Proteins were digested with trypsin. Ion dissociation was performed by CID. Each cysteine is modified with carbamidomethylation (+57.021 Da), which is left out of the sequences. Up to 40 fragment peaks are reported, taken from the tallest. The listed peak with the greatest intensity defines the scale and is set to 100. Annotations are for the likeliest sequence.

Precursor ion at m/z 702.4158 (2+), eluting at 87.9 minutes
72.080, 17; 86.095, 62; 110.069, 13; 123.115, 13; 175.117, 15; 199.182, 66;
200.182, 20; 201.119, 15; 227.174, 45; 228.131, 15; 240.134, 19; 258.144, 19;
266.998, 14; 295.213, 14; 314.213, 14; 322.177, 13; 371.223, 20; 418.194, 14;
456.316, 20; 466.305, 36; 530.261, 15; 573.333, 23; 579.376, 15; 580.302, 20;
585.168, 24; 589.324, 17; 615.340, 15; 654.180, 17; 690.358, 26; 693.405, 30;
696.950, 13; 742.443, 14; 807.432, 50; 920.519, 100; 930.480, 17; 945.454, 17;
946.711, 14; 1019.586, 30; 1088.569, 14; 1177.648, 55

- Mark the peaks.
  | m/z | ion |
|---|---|
| 72.080 | V immonium |
| 86.095 | L/I immonium |
| 175.117 | y1 |
| 199.182 | a2 |
| 227.174 | b2 |
| 240.134 | internal GTV-18 |
| 258.144 | internal GTV |
| 466.305 | b5-18 |
| 573.333 | y5 |
| 579.376 | b6-18 |
| 589.324 | y11^2+ |
| 693.405 | precursor-18^2+ |
| 742.443 | b7-18 |
| 807.432 | y7 |
| 920.519 | y8 |
| 1019.586 | y9 |
| 1177.648 | y11 |

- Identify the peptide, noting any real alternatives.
  ILGTVIYAADLVR - 99%

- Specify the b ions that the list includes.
  b2.

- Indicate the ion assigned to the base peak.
  That peak, m/z 920.519, is y8: the last 8 residues (IYAADLVR), charge 1+.

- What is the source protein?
  Cytochrome B (norB, I3R6L7), residues 722 to 734.

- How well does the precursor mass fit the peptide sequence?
  The deviation from the calculated m/z of 702.4165 is -1.0 ppm.